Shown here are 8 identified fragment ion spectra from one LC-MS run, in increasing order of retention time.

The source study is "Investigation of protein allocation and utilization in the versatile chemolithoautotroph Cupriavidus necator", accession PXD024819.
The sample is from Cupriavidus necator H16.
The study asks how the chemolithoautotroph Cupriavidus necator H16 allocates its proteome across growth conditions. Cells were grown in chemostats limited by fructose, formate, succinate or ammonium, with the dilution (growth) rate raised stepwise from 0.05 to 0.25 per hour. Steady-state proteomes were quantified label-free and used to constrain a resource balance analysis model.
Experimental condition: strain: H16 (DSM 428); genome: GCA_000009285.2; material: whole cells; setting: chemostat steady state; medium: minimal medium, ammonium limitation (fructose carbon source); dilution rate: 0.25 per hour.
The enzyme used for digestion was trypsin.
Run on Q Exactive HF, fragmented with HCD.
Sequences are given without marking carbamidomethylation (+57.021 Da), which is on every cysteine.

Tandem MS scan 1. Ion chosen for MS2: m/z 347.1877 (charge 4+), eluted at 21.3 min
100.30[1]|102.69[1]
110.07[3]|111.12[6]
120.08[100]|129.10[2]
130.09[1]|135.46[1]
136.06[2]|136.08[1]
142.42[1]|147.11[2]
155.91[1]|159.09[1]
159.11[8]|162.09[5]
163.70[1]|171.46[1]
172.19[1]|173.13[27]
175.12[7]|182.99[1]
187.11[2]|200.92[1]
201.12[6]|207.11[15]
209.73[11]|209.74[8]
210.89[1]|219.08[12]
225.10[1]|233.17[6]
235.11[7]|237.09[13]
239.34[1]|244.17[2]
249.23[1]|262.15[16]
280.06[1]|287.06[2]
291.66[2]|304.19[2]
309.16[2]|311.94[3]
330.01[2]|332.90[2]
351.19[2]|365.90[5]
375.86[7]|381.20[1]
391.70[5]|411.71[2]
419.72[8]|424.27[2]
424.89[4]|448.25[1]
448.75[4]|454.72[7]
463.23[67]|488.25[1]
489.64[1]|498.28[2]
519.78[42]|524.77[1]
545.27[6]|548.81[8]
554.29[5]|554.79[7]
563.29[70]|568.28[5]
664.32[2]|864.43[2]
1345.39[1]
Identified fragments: 175.12 (y1 +R); 262.15 (y2 +S); 488.25 (y4 +PE); 545.27 (y5 +G); 351.19 (y6++ +R); 419.72 (y7++ +H); 463.23 (y8++ +S); 309.16 (y8+++); 519.78 (y9++ +I); 563.29 (y10++ +S); 375.86 (y10+++); 424.89 (y11+++ +F); 454.72 (y8-NH3++); 554.29 (b10-NH3++); 233.17 (a2); 173.13 (int. SI-CO); 201.12 (int. SI); 207.11 (int. FS-CO); 225.10 (int. SH); 235.11 (int. FS); 381.20 (int. SHR); 110.07 (Imm-H); 120.08 (Imm-F); 554.79 (b10-NH3++ 13C)
Likeliest peptide: IFSISHRGPESR (prob. 99%)
Modifications: none
Share of listed intensity explained: 74%
Organism: Cupriavidus necator

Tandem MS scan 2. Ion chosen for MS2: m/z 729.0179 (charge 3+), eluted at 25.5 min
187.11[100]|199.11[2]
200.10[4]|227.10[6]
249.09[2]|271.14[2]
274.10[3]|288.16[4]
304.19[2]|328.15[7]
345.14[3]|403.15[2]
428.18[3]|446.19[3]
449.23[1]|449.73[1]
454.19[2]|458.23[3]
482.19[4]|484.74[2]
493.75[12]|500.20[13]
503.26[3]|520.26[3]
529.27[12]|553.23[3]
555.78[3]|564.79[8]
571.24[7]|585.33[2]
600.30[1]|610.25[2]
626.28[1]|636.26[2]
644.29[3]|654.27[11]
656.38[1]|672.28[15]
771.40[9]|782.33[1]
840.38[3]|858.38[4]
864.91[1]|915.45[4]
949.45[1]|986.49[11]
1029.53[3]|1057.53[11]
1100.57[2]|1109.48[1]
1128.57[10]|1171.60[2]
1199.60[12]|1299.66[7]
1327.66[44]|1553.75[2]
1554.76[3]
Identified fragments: 187.11 (y2 +PA); 288.16 (y3 +T); 585.33 (b5); 656.38 (b6 +A); 771.40 (b7 +D); 915.45 (b9 +SG); 458.23 (b9++); 986.49 (b10 +A); 493.75 (b10++); 1057.53 (b11 +A); 529.27 (b11++); 1128.57 (b12 +A); 564.79 (b12++); 1199.60 (b13 +A); 600.30 (b13++); 1327.66 (b14 +Q); 1553.75 (b16 +PE); 949.45 (b20++); 840.38 (y9-H2O); 449.23 (b9-H2O++); 484.74 (b10-H2O++); 520.26 (b11-H2O++); 555.78 (b12-H2O++); 1029.53 (a11); 1100.57 (a12); 1171.60 (a13); 1299.66 (a14); 199.11 (int. TP); 200.10 (int. AQ); 227.10 (int. PE); 271.14 (int. AAQ); 274.10 (int. ADS); 328.15 (int. PET); 345.14 (int. TGDA); 403.15 (int. SEAD); 500.20 (int. PETGD); 571.24 (int. PETGDA); 449.73 (b9-H2O++ 13C); 1554.76 (b16 13C)
Likeliest peptide: LVRSEADSGAAAAQPETGDATPA (prob. 99%)
Modifications: none
Share of listed intensity explained: 84%
Organism: Cupriavidus necator

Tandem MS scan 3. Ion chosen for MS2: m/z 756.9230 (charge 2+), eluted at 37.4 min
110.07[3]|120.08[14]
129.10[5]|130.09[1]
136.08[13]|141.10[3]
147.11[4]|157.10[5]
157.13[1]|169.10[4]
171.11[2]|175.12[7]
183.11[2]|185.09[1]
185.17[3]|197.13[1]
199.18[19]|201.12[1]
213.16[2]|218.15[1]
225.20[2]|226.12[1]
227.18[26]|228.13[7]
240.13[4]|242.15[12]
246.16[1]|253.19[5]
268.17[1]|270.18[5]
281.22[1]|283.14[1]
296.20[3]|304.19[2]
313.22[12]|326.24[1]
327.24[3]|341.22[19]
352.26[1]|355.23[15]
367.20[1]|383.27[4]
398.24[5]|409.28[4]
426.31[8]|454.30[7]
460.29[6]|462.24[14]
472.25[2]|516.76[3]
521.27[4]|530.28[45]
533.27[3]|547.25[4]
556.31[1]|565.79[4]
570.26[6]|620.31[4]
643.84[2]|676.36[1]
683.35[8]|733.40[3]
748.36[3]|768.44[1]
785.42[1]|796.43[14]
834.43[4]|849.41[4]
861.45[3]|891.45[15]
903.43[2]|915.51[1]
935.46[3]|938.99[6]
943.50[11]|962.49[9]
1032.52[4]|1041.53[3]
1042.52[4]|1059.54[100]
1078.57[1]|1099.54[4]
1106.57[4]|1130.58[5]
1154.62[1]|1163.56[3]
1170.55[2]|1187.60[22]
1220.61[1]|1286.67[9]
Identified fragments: 175.12 (y1 +R); 246.16 (y2 +A); 460.29 (y4 +TL); 676.36 (y6 +TD); 834.43 (y8 +GT); 891.45 (y9 +G); 962.49 (y10 +A); 1059.54 (y11 +P); 530.28 (y11++); 1130.58 (y12 +A); 565.79 (y12++); 1187.60 (y13 +G); 1286.67 (y14 +V); 643.84 (y14++); 227.18 (b2 +IL); 326.24 (b3 +V); 383.27 (b4 +G); 454.30 (b5 +A); 1154.62 (b13); 1041.53 (y11-H2O); 1042.52 (y11-NH3); 521.27 (y11-H2O++); 199.18 (a2); 426.31 (a5); 129.10 (int. VG-CO); 141.10 (int. AP-CO); 157.10 (int. VG); 169.10 (int. AP); 185.17 (int. LV-CO); 213.16 (int. LV); 226.12 (int. GAP); 228.13 (int. VGA); 240.13 (int. APA); 270.18 (int. LVG); 341.22 (int. LVGA)
Likeliest peptide: ILVGAPAGGTTDTLAR (prob. 99%)
Modifications: none
Share of listed intensity explained: 61%
Organism: Cupriavidus necator

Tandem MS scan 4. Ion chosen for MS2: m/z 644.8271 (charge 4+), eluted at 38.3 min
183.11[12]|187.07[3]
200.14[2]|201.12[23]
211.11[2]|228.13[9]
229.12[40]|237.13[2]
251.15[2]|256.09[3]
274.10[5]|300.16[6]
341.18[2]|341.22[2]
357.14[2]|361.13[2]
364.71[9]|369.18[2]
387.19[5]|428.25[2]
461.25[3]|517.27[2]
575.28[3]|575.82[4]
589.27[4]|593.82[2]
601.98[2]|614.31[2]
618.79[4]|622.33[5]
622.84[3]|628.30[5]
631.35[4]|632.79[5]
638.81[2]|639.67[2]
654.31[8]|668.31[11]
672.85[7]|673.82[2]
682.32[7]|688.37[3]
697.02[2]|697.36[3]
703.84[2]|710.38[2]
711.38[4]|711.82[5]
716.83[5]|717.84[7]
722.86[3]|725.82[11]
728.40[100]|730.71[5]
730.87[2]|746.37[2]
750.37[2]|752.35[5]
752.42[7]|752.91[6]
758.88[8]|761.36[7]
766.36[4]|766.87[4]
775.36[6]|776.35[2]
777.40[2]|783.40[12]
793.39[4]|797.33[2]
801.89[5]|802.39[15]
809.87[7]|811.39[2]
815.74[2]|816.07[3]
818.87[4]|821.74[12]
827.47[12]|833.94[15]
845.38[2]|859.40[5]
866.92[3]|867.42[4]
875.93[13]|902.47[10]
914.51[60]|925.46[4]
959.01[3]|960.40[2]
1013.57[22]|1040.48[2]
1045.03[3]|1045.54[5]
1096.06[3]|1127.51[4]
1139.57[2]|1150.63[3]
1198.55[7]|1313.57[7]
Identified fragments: 461.25 (y4); 631.35 (y6 +GL); 728.40 (y7 +P); 364.71 (y7++); 827.47 (y8 +V); 914.51 (y9 +S); 1013.57 (y10 +V); 1150.63 (y11 +H); 575.82 (y11++); 688.37 (y14++ +GPA); 833.94 (y17++ +YGA); 902.47 (y18++ +H); 601.98 (y18+++); 959.01 (y19++ +L); 639.67 (y19+++); 1045.03 (y21++ +GD); 697.02 (y21+++); 730.71 (y22+++ +T); 783.40 (y24+++ +AS); 821.74 (y25+++ +D); 229.12 (b2 +ID); 300.16 (b3 +A); 387.19 (b4 +S); 711.38 (y7-NH3); 211.11 (b2-H2O); 369.18 (b4-H2O); 201.12 (a2); 187.07 (int. DA); 237.13 (int. HV); 251.15 (int. LH); 256.09 (int. DAS-H2O); 274.10 (int. DAS); 341.18 (int. SVPG); 361.13 (int. STGD); 697.36 (y21+++ 13C); 1045.54 (y21++ 13C)
Likeliest peptide: IDASTGDLHYGAGPAHVSVPGLSQAR (prob. 99%)
Modifications: none
Share of listed intensity explained: 57%
Organism: Cupriavidus necator

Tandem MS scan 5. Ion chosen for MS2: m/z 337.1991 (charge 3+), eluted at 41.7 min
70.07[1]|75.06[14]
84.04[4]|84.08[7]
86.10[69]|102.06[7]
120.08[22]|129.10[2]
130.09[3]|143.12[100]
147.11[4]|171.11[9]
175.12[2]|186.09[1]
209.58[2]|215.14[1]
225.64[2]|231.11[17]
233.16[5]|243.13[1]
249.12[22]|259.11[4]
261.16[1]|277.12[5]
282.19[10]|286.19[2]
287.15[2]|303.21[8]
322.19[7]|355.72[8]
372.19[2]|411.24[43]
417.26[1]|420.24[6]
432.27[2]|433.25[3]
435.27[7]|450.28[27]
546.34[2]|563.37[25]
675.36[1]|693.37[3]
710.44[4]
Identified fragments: 147.11 (y1 +K); 303.21 (y2 +R); 450.28 (y3 +F); 225.64 (y3++); 563.37 (y4 +L); 282.19 (y4++); 710.44 (y5 +F); 355.72 (y5++); 420.24 (y6++ +E); 171.11 (b2 +GI); 129.10 (y1-H2O); 130.09 (y1-NH3); 286.19 (y2-NH3); 432.27 (y3-H2O); 433.25 (y3-NH3); 546.34 (y4-NH3); 411.24 (y6-H2O++); 143.12 (a2); 215.14 (int. IE-CO); 233.16 (int. FL-CO); 243.13 (int. IE); 249.12 (int. EF-CO); 259.11 (int. EF-H2O); 261.16 (int. FL); 277.12 (int. EF); 417.26 (int. LFR); 84.04 (Imm-E-H2O); 84.08 (Imm-K-NH3); 86.10 (Imm-L/I); 102.06 (Imm-E); 120.08 (Imm-F)
Likeliest peptide: GIEFLFRK (prob. 99%)
Modifications: none
Share of listed intensity explained: 87%
Organism: Cupriavidus necator

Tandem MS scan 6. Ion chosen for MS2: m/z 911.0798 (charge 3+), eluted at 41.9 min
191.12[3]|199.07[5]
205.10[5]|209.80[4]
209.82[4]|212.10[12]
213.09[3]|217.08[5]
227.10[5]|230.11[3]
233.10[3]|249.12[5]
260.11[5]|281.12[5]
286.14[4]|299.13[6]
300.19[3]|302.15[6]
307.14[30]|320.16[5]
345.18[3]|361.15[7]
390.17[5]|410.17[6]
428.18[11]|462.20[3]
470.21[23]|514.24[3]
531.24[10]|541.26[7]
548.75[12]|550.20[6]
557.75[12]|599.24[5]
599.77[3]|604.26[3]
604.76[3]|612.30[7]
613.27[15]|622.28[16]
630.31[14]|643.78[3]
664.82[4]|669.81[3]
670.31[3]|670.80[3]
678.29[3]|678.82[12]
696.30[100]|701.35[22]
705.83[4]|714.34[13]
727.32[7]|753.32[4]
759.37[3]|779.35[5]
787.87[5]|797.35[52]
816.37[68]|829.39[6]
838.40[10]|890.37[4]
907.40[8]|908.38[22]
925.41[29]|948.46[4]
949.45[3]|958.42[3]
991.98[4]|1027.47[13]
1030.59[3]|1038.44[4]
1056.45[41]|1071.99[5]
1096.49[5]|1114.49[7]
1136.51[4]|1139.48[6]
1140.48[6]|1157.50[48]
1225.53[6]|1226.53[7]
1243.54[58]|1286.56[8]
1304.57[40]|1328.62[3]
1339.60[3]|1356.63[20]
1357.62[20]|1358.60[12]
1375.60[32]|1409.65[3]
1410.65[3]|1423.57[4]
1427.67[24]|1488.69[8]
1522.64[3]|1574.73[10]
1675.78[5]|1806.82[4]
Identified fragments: 307.14 (y2 +CK); 470.21 (y3 +Y); 599.24 (y4 +E); 696.30 (y5 +P); 797.35 (y6 +T); 925.41 (y7 +Q); 1056.45 (y8 +M); 1157.50 (y9 +T); 1304.57 (y10 +F); 1375.60 (y11 +A); 1488.69 (y12 +I); 958.42 (y16++); 345.18 (b3 +KTD); 531.24 (b5 +GE); 630.31 (b6 +V); 701.35 (b7 +A); 816.37 (b8 +D); 1027.47 (b10 +PN); 514.24 (b10++); 557.75 (b11++ +S); 1243.54 (b12 +E); 622.28 (b12++); 1356.63 (b13 +I); 678.82 (b13++); 1427.67 (b14 +A); 714.34 (b14++); 1574.73 (b15 +F); 787.87 (b15++); 1675.78 (b16 +T); 838.40 (b16++); 1806.82 (b17 +M); 678.29 (y5-H2O); 779.35 (y6-H2O); 907.40 (y7-H2O); 908.38 (y7-NH3); 1038.44 (y8-H2O); 1139.48 (y9-H2O); 1140.48 (y9-NH3); 1286.56 (y10-H2O); 643.78 (y10-H2O++); 612.30 (b6-H2O); 1096.49 (b11-H2O); 548.75 (b11-H2O++); 1225.53 (b12-H2O); 1226.53 (b12-NH3); 613.27 (b12-H2O++); 1339.60 (b13-NH3); 669.81 (b13-H2O++); 1409.65 (b14-H2O); 1410.65 (b14-NH3); 705.83 (b14-NH3++); 829.39 (b16-H2O++); 199.07 (int. TD-H2O); 205.10 (int. TM-CO); 212.10 (int. PN); 213.09 (int. DP); 217.08 (int. TD); 227.10 (int. PE); 230.11 (int. QT); 233.10 (int. TM); 249.12 (int. FT); 260.11 (int. MQ); 281.12 (int. PNS-H2O); 286.14 (int. GEV); 299.13 (int. PNS); 302.15 (int. AFT-H2O); 320.16 (int. AFT); 361.15 (int. TMQ); 390.17 (int. PEY); 428.18 (int. PNSE); 462.20 (int. TMQT); 541.26 (int. PNSEI); 550.20 (int. PEYC); 670.31 (b13-H2O++ 13C)
Likeliest peptide: KTDGEVADPNSEIAFTMQTPEYCK (prob. 99%)
Modifications: only the fixed ones
Share of listed intensity explained: 89%
Organism: Cupriavidus necator

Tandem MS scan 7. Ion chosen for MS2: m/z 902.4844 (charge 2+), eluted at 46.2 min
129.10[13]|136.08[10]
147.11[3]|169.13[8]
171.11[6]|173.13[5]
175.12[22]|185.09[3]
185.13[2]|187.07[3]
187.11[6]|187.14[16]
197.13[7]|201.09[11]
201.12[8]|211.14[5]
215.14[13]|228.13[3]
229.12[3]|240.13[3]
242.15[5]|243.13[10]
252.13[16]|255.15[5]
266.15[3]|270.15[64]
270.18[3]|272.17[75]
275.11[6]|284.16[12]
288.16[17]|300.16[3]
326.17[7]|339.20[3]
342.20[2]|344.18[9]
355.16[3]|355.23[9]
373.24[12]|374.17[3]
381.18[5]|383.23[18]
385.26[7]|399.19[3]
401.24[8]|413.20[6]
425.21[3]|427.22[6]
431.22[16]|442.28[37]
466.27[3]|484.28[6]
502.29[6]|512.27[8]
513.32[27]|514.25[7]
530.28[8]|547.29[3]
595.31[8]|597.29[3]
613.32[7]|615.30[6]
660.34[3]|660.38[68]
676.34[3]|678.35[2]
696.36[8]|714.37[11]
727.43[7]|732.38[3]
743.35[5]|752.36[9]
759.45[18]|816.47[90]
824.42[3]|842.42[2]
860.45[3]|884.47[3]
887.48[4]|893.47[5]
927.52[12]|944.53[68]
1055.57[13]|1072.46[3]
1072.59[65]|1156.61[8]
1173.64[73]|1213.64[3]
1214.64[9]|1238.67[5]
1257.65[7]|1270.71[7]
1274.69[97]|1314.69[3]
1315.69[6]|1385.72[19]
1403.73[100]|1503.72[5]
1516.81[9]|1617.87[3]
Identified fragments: 175.12 (y1 +R); 272.17 (y2 +P); 385.26 (y3 +L); 442.28 (y4 +G); 513.32 (y5 +A); 660.38 (y6 +F); 759.45 (y7 +V); 816.47 (y8 +G); 944.53 (y9 +Q); 1072.59 (y10 +Q); 1173.64 (y11 +T); 1274.69 (y12 +T); 1403.73 (y13 +E); 1516.81 (y14 +I); 1617.87 (y15 +T); 187.11 (b2 +VS); 288.16 (b3 +T); 401.24 (b4 +I); 530.28 (b5 +E); 732.38 (b7 +TT); 255.15 (y2-NH3); 1055.57 (y10-NH3); 1156.61 (y11-NH3); 1257.65 (y12-NH3); 1385.72 (y13-H2O); 270.15 (b3-H2O); 383.23 (b4-H2O); 512.27 (b5-H2O); 613.32 (b6-H2O); 714.37 (b7-H2O); 842.42 (b8-H2O); 373.24 (a4); 502.29 (a5); 893.47 (p-H2O++); 171.11 (int. GL); 187.14 (int. TI-CO); 197.13 (int. TI-H2O); 211.14 (int. LP); 215.14 (int. TI); 242.15 (int. AGL); 243.13 (int. IE); 326.17 (int. TIE-H2O); 339.20 (int. AGLP); 344.18 (int. TIE); 431.22 (int. STIE)
Likeliest peptide: VSTIETTQQGVFAGLPR (prob. 99%)
Modifications: none
Share of listed intensity explained: 79%
Organism: Cupriavidus necator

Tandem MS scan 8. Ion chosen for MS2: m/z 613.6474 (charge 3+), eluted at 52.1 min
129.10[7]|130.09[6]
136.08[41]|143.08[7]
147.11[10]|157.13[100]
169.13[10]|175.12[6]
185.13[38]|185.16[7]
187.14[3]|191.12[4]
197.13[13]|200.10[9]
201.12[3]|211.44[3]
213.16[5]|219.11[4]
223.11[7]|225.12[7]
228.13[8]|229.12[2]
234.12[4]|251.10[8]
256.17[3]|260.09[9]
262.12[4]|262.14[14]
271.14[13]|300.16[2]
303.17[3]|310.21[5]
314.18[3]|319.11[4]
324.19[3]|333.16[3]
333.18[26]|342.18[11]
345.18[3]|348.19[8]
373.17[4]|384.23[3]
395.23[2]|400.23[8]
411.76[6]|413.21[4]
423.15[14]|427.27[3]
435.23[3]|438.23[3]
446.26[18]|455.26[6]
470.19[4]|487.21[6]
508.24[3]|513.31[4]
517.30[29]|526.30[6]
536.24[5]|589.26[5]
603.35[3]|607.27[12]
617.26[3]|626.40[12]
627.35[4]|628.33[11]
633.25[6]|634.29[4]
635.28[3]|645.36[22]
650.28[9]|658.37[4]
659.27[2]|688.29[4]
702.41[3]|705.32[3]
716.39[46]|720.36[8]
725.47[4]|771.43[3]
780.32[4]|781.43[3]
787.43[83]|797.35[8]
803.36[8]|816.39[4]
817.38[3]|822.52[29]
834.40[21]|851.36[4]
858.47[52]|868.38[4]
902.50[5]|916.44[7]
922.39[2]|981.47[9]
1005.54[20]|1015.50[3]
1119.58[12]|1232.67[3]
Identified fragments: 147.11 (y1 +K); 262.14 (y2 +D); 333.18 (y3 +A); 446.26 (y4 +L); 517.30 (y5 +A); 645.36 (y6 +Q); 716.39 (y7 +A); 787.43 (y8 +A); 858.47 (y9 +A); 1005.54 (y10 +F); 1119.58 (y11 +N); 1232.67 (y12 +L); 185.13 (b2 +AI); 348.19 (b3 +Y); 435.23 (b4 +S); 607.27 (b6 +GD); 720.36 (b7 +L); 834.40 (b8 +N); 981.47 (b9 +F); 129.10 (y1-H2O); 130.09 (y1-NH3); 627.35 (y6-H2O); 628.33 (y6-NH3); 314.18 (y6-H2O++); 589.26 (b6-H2O); 816.39 (b8-H2O); 817.38 (b8-NH3); 157.13 (a2); 143.08 (int. AA); 191.12 (int. FA-CO); 200.10 (int. AQ); 201.12 (int. DL-CO); 219.11 (int. FA); 223.11 (int. YS-CO); 228.13 (int. LN); 229.12 (int. DL); 234.12 (int. NF-CO); 251.10 (int. YS); 256.17 (int. ALA); 260.09 (int. SGD); 262.12 (int. NF); 271.14 (int. AAQ); 300.16 (int. LAD); 333.16 (int. NFA); 342.18 (int. AAAQ); 373.17 (int. SGDL); 384.23 (int. AQAL); 423.15 (int. YSGD); 136.08 (Imm-Y)
Likeliest peptide: AIYSGDLNFAAAQALADK (prob. 99%)
Modifications: none
Share of listed intensity explained: 73%
Organism: Cupriavidus necator